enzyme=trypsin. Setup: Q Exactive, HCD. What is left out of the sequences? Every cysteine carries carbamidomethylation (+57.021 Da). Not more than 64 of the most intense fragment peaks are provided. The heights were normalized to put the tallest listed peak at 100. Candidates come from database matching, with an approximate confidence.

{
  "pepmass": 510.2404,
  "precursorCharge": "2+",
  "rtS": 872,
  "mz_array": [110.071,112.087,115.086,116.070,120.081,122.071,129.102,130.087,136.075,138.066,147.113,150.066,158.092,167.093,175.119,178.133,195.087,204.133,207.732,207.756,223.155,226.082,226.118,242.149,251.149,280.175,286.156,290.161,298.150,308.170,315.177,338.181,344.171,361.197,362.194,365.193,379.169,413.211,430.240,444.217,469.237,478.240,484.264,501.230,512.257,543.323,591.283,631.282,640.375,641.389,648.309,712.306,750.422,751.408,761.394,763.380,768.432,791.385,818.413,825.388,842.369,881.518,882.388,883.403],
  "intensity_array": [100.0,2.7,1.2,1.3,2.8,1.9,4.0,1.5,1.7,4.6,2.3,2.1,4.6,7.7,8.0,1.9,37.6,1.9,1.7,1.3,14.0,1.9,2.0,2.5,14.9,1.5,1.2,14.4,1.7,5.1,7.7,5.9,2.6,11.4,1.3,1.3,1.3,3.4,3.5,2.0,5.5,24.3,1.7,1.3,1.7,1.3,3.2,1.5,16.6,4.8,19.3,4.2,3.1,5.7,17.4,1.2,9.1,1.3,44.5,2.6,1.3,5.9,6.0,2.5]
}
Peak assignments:
110.071 → Imm-H
112.087 → Imm-R-NH3
120.081 → Imm-F
158.092 → y1-NH3
167.093 → a2
175.119 → y1
195.087 → b2
280.175 → a3
290.161 → b3-H2O
308.170 → b3
315.177 → y3-CH4SO
365.193 → b4
379.169 → y3
444.217 → y4-CH4SO
478.240 → p-CH4SO 2+
484.264 → a5
501.230 → p-H2O 2+
512.257 → b5
591.283 → y5-CH4SO
648.309 → y6-CH4SO
712.306 → y6
761.394 → y7-CH4SO
818.413 → y8-CH4SO
825.388 → y7
Putative peptide: HGLGFEGM[Oxidation]R (confidence 99%)
Modifications: oxidation on M8; Chemical formula: C43H66N14O13S; Theoretical neutral mass: 1018.4654 Da; Cleavages seen: 6 of 8; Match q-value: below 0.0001; Neutral mass: 1018.466 Da